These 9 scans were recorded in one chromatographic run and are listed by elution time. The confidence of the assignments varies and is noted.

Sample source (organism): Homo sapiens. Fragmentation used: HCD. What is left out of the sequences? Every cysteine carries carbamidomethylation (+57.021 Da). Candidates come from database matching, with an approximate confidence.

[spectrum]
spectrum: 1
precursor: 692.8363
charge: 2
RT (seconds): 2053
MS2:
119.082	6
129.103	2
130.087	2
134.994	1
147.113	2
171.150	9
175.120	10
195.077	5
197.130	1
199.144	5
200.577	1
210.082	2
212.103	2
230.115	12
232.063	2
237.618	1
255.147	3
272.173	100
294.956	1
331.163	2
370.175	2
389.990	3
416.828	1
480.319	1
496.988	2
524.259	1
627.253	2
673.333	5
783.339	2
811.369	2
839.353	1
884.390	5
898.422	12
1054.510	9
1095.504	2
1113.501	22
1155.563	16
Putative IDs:
#1 TQTGVSTWHDPR: secure, 99%
Formula: C59H89N19O20
Error: +3.6 ppm
Precursor neutral mass: 1383.658 Da
Explained peaks: 175.120: y1, 272.173: y2, 524.259: y4, 898.422: y7, 1054.510: y9, 1155.563: y10, 230.115: b2, 331.163: b3, 1113.501: b10, 255.147: y2-NH3, 212.103: b2-H2O, 370.175: b4-H2O

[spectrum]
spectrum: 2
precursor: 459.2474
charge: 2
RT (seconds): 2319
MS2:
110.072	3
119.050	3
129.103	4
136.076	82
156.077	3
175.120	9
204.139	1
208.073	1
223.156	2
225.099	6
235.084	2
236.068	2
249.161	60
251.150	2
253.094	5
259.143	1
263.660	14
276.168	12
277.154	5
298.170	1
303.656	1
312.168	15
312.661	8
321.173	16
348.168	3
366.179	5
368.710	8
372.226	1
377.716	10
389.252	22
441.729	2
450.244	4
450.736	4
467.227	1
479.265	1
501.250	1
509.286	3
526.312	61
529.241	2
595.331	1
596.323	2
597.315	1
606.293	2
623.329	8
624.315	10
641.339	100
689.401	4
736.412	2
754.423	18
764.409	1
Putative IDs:
#1 YLN[+0.9840]HITR: secure, 99%
Formula: C41H64N12O12
Error: +3.9 ppm
Precursor neutral mass: 916.480 Da
Explained peaks: 175.120: y1, 276.168: y2, 389.252: y3, 526.312: y4, 263.660: y4++, 641.339: y5, 321.173: y5++, 754.423: y6, 377.716: y6++, 277.154: b2, 529.241: b4, 372.226: y3-NH3, 509.286: y4-NH3, 623.329: y5-H2O, 312.168: y5-H2O++, 736.412: y6-H2O, 368.710: y6-H2O++, 259.143: b2-H2O, 624.315: b5-H2O, 312.661: b5-H2O++, 249.161: a2, 501.250: a4, 450.244: precursor-H2O++, 450.736: precursor-NH3++, 223.156: int(HI-CO), 225.099: int(N[+0.9840]H-CO), 251.150: int(HI), 253.094: int(N[+0.9840]H), 366.179: int(LN[+0.9840]H), 467.227: int(N[+0.9840]HIT), 479.265: int(LN[+0.9840]HI), 110.072: imm H, 136.076: imm Y

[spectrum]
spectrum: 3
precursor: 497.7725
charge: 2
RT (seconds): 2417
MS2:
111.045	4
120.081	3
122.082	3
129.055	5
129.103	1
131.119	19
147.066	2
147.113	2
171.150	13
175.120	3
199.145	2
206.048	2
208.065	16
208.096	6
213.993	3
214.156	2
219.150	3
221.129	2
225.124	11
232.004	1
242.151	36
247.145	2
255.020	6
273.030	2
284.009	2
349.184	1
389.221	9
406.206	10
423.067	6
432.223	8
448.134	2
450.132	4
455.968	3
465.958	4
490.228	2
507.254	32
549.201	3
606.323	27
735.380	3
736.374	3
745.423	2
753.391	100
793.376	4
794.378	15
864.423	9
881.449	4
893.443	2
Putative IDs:
#1 LQFVTGSSR: favoured, 80%
#2 IQFVTGSSR: outside chance, 15%
Precursor neutral mass: 993.530 Da
Explained peaks, assuming the first: 175.120: y1, 349.184: y3, 406.206: y4, 507.254: y5, 606.323: y6, 753.391: y7, 881.449: y8, 242.151: b2, 389.221: b3, 490.228: y5-NH3, 735.380: y7-H2O, 864.423: y8-NH3, 432.223: y8-H2O++, 225.124: b2-NH3, 214.156: a2, 219.150: int(FV-CO), 247.145: int(FV), 120.081: imm F

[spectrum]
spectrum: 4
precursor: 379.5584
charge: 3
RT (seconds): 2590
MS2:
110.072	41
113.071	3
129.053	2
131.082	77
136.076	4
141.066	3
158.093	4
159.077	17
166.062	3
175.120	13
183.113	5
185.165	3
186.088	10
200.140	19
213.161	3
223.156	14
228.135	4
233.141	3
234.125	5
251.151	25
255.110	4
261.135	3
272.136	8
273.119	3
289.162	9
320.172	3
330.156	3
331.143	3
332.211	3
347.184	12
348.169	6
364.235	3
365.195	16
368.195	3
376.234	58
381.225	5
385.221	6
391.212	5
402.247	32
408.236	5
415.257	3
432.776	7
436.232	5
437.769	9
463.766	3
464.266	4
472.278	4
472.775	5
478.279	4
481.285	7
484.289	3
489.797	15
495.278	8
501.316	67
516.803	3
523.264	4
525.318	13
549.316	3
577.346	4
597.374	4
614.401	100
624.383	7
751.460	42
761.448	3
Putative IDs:
#1 SANLHLVLNR: secure, 99%
Formula: C49H85N17O14
Error: +6.3 ppm
Precursor neutral mass: 1135.653 Da
Explained peaks: 175.120: y1, 289.162: y2, 402.247: y3, 501.316: y4, 614.401: y5, 751.460: y6, 376.234: y6++, 432.776: y7++, 489.797: y8++, 525.318: y9++, 159.077: b2, 273.119: b3, 523.264: b5, 158.093: y1-NH3, 272.136: y2-NH3, 385.221: y3-NH3, 484.289: y4-NH3, 597.374: y5-NH3, 481.285: y8-NH3++, 516.803: y9-NH3++, 141.066: b2-H2O, 255.110: b3-H2O, 368.195: b4-H2O, 472.775: b9-H2O++, 131.082: a2, 185.165: int(LV-CO), 186.088: int(AN), 200.140: int(NL-CO), 213.161: int(LV), 223.156: int(LH-CO), 228.135: int(NL), 251.151: int(LH), 364.235: int(LHL), 365.195: int(NLH), 436.232: int(ANLH), 478.279: int(NLHL), 110.072: imm H

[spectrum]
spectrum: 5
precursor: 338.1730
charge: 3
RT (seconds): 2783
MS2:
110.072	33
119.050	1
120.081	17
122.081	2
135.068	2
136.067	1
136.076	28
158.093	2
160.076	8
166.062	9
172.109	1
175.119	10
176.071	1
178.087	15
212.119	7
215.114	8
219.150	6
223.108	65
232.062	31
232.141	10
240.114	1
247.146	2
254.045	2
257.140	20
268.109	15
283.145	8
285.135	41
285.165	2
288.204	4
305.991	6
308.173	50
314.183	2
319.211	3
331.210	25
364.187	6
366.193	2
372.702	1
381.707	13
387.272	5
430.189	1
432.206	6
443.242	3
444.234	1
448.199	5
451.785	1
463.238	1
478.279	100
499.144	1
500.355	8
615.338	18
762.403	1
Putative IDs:
#1 SYFHFVGR: secure, 99%
Formula: C49H65N13O11
Error: +4.5 ppm
Precursor neutral mass: 1011.497 Da
Explained peaks: 175.119: y1, 232.141: y2, 331.210: y3, 478.279: y4, 615.338: y5, 308.173: y5++, 762.403: y6, 381.707: y6++, 463.238: y7++, 158.093: y1-NH3, 215.114: y2-NH3, 314.183: y3-NH3, 223.108: a2, 219.150: int(FV-CO), 247.146: int(FV), 257.140: int(FH-CO), 285.135: int(FH), 432.206: int(FHF), 448.199: int(YFH), 110.072: imm H, 120.081: imm F, 136.076: imm Y

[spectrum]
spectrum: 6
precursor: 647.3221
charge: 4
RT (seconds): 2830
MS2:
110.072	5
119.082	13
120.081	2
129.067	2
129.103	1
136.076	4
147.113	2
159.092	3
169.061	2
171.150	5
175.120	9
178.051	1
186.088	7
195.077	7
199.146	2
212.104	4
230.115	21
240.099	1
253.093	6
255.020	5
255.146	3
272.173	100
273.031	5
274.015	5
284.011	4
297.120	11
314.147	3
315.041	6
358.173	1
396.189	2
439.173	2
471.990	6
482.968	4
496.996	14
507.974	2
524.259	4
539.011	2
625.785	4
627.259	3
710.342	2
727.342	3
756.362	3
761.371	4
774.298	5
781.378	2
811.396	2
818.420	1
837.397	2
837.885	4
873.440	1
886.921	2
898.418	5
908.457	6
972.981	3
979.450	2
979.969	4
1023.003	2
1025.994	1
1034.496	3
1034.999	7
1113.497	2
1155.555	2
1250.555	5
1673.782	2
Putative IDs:
#1 TQQGQVYFLHTQTGVSTWHDPR: secure, 99%
Formula: C115H168N34O35
Error: +7.0 ppm
Precursor neutral mass: 2585.259 Da
Explained peaks: 175.120: y1, 272.173: y2, 524.259: y4, 710.342: y5, 811.396: y6, 898.418: y7, 1155.555: y10, 761.371: y13++, 972.981: y16++, 230.115: b2, 358.173: b3, 255.146: y2-NH3, 212.104: b2-H2O, 1023.003: b18-H2O++, 186.088: int(QG), 253.093: int(HD), 314.147: int(QQG), 439.173: int(WHD), 110.072: imm H, 120.081: imm F, 136.076: imm Y, 159.092: imm W

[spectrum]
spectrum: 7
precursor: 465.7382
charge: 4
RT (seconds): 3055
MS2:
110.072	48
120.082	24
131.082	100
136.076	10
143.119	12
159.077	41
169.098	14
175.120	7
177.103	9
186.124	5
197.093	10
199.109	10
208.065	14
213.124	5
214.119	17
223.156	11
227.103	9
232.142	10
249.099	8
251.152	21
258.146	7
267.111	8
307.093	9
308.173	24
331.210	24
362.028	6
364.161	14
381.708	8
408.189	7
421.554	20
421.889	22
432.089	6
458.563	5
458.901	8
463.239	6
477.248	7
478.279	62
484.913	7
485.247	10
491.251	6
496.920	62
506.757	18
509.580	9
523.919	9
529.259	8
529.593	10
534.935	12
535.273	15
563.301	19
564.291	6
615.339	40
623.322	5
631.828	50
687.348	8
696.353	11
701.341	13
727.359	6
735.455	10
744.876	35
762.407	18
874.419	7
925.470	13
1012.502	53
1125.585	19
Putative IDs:
#1 SAVNPEHLSYFHFVGR: secure, 99%
Formula: C86H122N24O23
Error: +6.6 ppm
Precursor neutral mass: 1858.924 Da
Explained peaks: 175.120: y1, 232.142: y2, 331.210: y3, 478.279: y4, 615.339: y5, 308.173: y5++, 762.407: y6, 381.708: y6++, 925.470: y7, 463.239: y7++, 1012.502: y8, 506.757: y8++, 1125.585: y9, 563.301: y9++, 631.828: y10++, 421.554: y10+++, 696.353: y11++, 744.876: y12++, 496.920: y12+++, 534.935: y13+++, 159.077: b2, 258.146: b3, 687.348: y11-H2O++, 131.082: a2, 186.124: int(VN-CO), 199.109: int(PE-CO), 214.119: int(VN), 223.156: int(HL-CO), 227.103: int(PE), 249.099: int(EH-H2O), 251.152: int(HL), 267.111: int(EH), 364.161: int(PEH), 477.248: int(PEHL), 110.072: imm H, 120.082: imm F, 136.076: imm Y, 421.889: y10+++ M+1, 535.273: y13+++ M+1

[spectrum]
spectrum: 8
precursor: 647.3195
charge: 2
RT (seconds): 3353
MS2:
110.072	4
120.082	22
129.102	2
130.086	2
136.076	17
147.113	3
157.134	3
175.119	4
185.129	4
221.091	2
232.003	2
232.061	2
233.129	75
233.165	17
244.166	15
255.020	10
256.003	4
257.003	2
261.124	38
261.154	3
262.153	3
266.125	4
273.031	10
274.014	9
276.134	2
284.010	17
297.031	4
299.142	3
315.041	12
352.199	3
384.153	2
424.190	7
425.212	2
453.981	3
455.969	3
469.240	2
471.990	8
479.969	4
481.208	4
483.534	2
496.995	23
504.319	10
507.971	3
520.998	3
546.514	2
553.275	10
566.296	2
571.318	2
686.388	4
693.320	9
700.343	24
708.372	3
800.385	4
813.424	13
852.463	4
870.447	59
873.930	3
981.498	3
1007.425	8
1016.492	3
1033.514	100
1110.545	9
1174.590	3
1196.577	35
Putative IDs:
#1 PYYGLFQYSR: secure, 99%
Formula: C63H84N14O16
Error: +4.2 ppm
Precursor neutral mass: 1292.624 Da
Explained peaks: 175.119: y1, 262.153: y2, 425.212: y3, 553.275: y4, 700.343: y5, 813.424: y6, 870.447: y7, 1033.514: y8, 1196.577: y9, 261.124: b2, 424.190: b3, 481.208: b4, 1016.492: y8-NH3, 233.129: a2, 221.091: int(YG), 276.134: int(FQ), 120.082: imm F, 136.076: imm Y

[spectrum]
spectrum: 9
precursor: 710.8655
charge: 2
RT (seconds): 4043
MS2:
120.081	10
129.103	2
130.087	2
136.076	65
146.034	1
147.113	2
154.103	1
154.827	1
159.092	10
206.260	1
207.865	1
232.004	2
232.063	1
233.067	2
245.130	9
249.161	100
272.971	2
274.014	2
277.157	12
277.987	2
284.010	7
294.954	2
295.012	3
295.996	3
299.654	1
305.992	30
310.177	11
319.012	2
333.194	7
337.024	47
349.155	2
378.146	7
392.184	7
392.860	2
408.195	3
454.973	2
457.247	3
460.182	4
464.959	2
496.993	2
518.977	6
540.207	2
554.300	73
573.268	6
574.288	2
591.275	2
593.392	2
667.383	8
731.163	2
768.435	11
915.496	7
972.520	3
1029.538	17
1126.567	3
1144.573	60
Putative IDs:
#1 YIDGGFTLPFYK: secure, 99%
Formula: C71H97N13O18
Error: +6.3 ppm
Precursor neutral mass: 1419.716 Da
Explained peaks: 147.113: y1, 310.177: y2, 457.247: y3, 554.300: y4, 667.383: y5, 768.435: y6, 915.496: y7, 972.520: y8, 1029.538: y9, 1144.573: y10, 277.157: b2, 392.184: b3, 129.103: y1-H2O, 130.087: y1-NH3, 1126.567: y10-H2O, 249.161: a2, 245.130: int(PF), 408.195: int(PFY), 120.081: imm F, 136.076: imm Y